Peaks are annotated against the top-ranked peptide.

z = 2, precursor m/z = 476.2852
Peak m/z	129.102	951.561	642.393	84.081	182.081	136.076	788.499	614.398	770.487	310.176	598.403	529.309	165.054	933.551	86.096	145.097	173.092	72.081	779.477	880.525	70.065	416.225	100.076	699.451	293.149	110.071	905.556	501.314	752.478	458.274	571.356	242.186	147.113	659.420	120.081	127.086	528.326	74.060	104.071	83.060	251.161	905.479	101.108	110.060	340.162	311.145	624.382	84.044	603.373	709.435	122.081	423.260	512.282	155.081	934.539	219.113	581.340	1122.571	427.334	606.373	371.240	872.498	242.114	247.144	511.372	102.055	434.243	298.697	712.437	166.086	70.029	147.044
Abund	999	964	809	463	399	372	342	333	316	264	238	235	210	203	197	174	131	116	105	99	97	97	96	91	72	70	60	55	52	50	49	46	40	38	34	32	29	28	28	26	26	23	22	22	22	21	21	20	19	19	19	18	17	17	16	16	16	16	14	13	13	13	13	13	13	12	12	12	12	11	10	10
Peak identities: 182.081 [y1], 310.176 [y2], 423.260 [y3], 779.477 [y6], 880.525 [y7], 173.092 [b2], 416.225 [b4], 529.309 [b5], 642.393 [b6], 770.487 [b7], 293.149 [y2-NH3], 155.081 [b2-H2O], 242.114 [b3-H2O], 512.282 [b5-NH3], 624.382 [b6-H2O], 752.478 [b7-H2O], 145.097 [a2], 501.314 [a5], 614.398 [a6], 951.561 [precursor], 458.274 [internal TSRI], 511.372 [internal RIIK], 74.060 [imm. T], 84.081 [imm. K-NH3], 86.096 [imm. L/I], 101.108 [imm. K], 136.076 [imm. Y]
Peptide matches:
* ATSRIIKY [0.99]
Error: +1.0 ppm | Bond coverage: 6 of 7 | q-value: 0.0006 | Protein's organism: Homo sapiens | Precursor neutral mass: 950.556 Da | Order not shown by the fragments: S3-R4

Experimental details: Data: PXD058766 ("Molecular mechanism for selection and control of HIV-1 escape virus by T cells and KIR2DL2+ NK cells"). Species listed for the study: Homo sapiens and Human immunodeficiency virus 1. No protease was added before measurement. Data acquired on Q Exactive HF.